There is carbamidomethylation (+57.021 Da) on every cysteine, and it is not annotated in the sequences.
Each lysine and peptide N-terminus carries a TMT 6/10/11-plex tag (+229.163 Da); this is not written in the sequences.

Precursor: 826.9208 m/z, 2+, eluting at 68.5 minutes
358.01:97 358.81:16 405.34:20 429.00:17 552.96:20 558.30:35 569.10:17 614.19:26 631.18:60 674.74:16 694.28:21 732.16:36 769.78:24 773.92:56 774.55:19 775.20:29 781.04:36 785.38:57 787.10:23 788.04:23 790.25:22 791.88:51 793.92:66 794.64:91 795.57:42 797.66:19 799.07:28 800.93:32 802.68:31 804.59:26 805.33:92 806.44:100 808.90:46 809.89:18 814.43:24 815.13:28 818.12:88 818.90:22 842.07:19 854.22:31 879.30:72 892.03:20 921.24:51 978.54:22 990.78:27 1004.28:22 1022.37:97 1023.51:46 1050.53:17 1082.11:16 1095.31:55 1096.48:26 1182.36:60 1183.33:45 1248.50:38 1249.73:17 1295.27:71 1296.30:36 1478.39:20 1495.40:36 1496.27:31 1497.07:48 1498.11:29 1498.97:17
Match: QLSSEFTPETER 99%
Error: +0.9 ppm; Bond coverage: 7 of 11; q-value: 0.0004; Protein: Protein phosphatase 1M (Ppm1m, Q8BU27); Protein positions: 250-261; Precursor neutral mass: 1651.827 Da; Order not fixed by the main ion series: S4-E5, P8-E9, T10-R12
Peaks accounted for:
- 631.18: y5
- 732.16: y6
- 879.30: y7
- 1095.31: y9
- 1182.36: y10
- 1295.27: y11
- 358.01: b1
- 558.30: b3
- 921.24: b6
- 1022.37: b7
- 1248.50: b9
- 614.19: y5-17
- 1004.28: b7-18
- 818.12: prec-18^2
- 358.81: b1 isotope
- 1023.51: b7 isotope
- 1096.48: y9 isotope
- 1183.33: y10 isotope
- 1296.30: y11 isotope

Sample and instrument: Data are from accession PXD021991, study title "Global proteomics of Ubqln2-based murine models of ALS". Species listed for the study: Homo sapiens and Mus musculus. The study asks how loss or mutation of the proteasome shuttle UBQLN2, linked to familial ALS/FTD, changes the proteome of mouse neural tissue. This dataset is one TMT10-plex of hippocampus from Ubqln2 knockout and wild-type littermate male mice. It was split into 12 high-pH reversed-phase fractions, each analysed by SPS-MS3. Sample conditions: material: hippocampus; tmt channels: Ubqln2 knockout and wild type littermates mixed; method: TMT10-plex SPS-MS3, Orbitrap Fusion; fraction: 9. The digestion used trypsin. These are CID spectra. Fragments were measured at unit resolution, so match them within 0.5 m/z.